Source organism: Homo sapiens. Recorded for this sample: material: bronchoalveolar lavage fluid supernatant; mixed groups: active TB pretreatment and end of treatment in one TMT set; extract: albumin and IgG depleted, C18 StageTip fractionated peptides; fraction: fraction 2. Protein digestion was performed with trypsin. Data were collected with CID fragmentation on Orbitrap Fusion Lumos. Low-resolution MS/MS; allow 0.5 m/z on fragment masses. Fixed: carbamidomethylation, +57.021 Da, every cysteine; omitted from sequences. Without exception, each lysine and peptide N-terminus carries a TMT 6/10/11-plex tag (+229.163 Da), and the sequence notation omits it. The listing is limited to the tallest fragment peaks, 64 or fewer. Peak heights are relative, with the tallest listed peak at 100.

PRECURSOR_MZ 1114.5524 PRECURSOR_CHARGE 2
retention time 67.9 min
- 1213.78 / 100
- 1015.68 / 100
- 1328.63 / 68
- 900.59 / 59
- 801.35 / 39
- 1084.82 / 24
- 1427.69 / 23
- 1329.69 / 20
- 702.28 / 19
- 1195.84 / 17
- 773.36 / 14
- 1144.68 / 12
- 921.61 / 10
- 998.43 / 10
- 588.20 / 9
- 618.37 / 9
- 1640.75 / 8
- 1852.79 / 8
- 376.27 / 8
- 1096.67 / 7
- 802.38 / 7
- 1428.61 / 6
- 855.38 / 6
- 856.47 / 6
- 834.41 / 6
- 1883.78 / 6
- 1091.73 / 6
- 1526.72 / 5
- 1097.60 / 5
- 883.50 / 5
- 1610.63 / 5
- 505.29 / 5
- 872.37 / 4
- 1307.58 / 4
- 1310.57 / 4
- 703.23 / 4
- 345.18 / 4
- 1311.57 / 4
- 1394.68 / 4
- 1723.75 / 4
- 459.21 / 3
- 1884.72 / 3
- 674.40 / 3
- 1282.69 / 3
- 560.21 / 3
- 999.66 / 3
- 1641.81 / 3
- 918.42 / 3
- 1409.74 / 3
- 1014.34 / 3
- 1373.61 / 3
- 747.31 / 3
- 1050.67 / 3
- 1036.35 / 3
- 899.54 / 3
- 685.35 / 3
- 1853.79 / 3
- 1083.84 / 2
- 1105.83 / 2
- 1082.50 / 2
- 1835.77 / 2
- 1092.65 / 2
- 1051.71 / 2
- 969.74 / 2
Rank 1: DNENVVN[Deamidated]EYSSELEK
P(correct): 99%
Molecular formula: C89[13C]8H152N20[15N]2O37; Calculated mass: 2227.0898 Da; Mass error: +0.2 ppm; Intensity explained: 88%; Bonds covered: 14 of 14; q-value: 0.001; Protein match: Fibrinogen beta chain (FGB, P02675); Organism: Homo sapiens; Precursor neutral mass: 2227.090 Da
Marked peaks: y8 at 1213.78, b7 at 1015.68, y9 at 1328.63, b6 at 900.59, b5 at 801.35, y7 at 1084.82, y10 at 1427.69, y9 isotope at 1329.69, b4 at 702.28, a5 at 773.36, b8 at 1144.68, y6 at 921.61, b7-NH3 at 998.43, b3 at 588.20, y3 at 618.37, y12 at 1640.75, b14 at 1852.79, y1 at 376.27, b5 isotope at 802.38, y10 isotope at 1428.61, y5 at 834.41, y14 at 1883.78, y11 at 1526.72, b6-NH3 at 883.50, b12 at 1610.63, y2 at 505.29, a6 at 872.37, b9 at 1307.58, y9-H2O at 1310.57, b4 isotope at 703.23, b1 at 345.18, b10 at 1394.68, b13 at 1723.75, b2 at 459.21, y14 isotope at 1884.72, a4 at 674.40, a3 at 560.21, y12 isotope at 1641.81, y10-H2O at 1409.74, y4 at 747.31, b4-NH3 at 685.35, b14 isotope at 1853.79, b14-NH3 at 1835.77